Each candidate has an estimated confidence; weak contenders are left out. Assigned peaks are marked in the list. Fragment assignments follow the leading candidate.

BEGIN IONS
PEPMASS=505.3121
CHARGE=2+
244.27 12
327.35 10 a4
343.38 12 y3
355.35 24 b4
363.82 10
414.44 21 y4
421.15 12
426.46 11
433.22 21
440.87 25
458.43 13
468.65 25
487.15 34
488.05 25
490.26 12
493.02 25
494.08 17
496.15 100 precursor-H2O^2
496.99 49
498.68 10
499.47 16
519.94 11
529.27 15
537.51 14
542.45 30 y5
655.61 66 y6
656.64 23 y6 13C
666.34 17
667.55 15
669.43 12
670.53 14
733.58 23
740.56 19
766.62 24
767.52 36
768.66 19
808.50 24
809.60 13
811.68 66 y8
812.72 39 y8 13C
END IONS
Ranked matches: {"VVGVLQAPAR": "99%"}
PTMs: none; Formula: C45H80N14O12; Monoisotopic mass: 1008.6080 Da; Matched intensity: 41%; Cleavages seen: 5 of 9; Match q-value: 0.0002; Measured neutral mass: 1008.610 Da

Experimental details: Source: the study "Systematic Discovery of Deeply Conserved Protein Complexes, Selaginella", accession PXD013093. Taxonomy: Selaginella moellendorffii. Conditions of this sample: run type: fraction series; material: green tissue; extract: native protein extract, size exclusion chromatography; fraction: SEC fraction 03. Peptides were generated by digestion with trypsin. Acquisition was done on Orbitrap Fusion Lumos. Fragment m/z values are accurate only to about 0.5.